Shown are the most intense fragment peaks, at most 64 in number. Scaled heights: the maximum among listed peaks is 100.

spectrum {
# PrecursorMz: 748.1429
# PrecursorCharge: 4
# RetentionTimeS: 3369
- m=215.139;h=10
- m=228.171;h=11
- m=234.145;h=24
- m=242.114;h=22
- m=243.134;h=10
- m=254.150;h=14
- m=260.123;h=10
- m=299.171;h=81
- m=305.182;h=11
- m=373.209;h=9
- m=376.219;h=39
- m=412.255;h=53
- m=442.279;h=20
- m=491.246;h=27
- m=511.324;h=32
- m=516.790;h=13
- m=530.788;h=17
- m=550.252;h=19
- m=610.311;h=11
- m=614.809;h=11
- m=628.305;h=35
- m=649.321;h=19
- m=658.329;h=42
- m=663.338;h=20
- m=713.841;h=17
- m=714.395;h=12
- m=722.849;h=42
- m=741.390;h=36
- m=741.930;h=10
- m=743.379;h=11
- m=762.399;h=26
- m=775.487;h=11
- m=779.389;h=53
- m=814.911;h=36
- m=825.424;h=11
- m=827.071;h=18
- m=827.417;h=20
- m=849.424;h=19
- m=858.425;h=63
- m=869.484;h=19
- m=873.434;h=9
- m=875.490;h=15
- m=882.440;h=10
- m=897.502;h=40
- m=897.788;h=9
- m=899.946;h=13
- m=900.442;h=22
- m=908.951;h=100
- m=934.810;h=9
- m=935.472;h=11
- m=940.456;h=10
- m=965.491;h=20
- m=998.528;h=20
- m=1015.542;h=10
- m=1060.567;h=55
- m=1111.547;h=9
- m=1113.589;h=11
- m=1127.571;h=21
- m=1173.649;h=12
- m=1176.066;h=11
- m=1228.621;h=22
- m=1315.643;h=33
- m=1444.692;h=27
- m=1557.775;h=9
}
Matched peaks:
  908.951 y17++
  299.171 b2
  858.425 y16++
  1060.567 b8
  779.389 y14++
  412.255 b3
  658.329 y12++
  722.849 y13++
  897.502 b7
  376.219 y4
  741.390 y7
  814.911 y15++
  628.305 y6
  1315.643 y12
  511.324 b4
  491.246 y5
  1444.692 y13
  234.145 y2
  1228.621 y11
  242.114 int. TSA-H2O
  900.442 y17-NH3++
  1127.571 y10
  965.491 y18++
  998.528 y9
  869.484 y8
  849.424 y16-H2O++
  649.321 y12-H2O++
  550.252 int. KEEY
  827.071 y22+++
  713.841 y13-H2O++
  530.788 b8++
  899.946 y17-H2O++
  1173.649 b9
  305.182 y3
  614.809 y11++
  1176.066 y21++
  228.171 int. VK
  243.134 int. LE
  215.139 int. IT
  260.123 int. TSA
  1557.775 y14
  1111.547 y20++
  897.788 y24+++
  373.209 int. ITSA
Candidate peptides: {"(+57.02)-LQLVKEEYITSALESTEEKLHDAASK": "75%", "anything else": "25%"}
Observed mass: 2988.542 Da

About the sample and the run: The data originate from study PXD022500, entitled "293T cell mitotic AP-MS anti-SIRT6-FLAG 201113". The sample originates from Homo sapiens. Sample details: strain: HEK293T; material: cells; treatment: paclitaxel (mitotic arrest); time: mitosis; medium: DMEM with 10% fetal bovine serum; extract: anti-FLAG immunoprecipitation, in-gel digest. Enzyme: trypsin. Mass spectrometer Q Exactive HF, fragmentation HCD.